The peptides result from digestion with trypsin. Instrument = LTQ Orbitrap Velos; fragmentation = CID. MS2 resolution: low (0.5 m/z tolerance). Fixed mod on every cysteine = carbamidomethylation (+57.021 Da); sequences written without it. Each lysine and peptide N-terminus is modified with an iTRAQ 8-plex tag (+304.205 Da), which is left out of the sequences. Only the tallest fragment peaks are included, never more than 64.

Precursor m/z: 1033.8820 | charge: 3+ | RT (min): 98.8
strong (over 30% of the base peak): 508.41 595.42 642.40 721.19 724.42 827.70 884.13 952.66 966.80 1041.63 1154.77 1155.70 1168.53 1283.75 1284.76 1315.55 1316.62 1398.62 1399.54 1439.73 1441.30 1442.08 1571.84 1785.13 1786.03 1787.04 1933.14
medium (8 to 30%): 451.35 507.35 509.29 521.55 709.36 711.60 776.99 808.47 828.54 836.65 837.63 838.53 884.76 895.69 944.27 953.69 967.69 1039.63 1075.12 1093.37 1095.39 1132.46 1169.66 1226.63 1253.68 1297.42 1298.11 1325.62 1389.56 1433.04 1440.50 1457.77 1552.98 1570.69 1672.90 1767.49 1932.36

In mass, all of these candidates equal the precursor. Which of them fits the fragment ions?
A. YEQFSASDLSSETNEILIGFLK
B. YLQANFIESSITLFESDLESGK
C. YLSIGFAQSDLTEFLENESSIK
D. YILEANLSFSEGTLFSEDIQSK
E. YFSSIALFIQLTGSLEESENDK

B, that is, YLQANFIESSITLFESDLESGK. The b and y ion matches total 4 for A, 18 for B, 3 for C, 3 for D and 4 for E.

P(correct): 99%
Explained peaks:
827.70  b12-H2O^2+
724.42  y4
1316.62  y21^2+
1168.53  y8
884.13  b13-H2O^2+
595.42  y3
508.41  y2
1315.55  y9
952.66  y6
1154.77  b7
1041.63  b6
1283.75  b8
966.80  b14^2+
1155.70  b7 isotope
1785.13  b13
837.63  y5
1169.66  y8 isotope
953.69  y6 isotope
521.55  b6^2+
1457.77  b10
1552.98  b11-H2O
1039.63  y7
709.36  b3
776.99  b11-H2O^2+
1132.46  b17^2+
836.65  b12^2+
838.53  y5 isotope
451.35  y1
509.29  y2 isotope
1325.62  b21^2+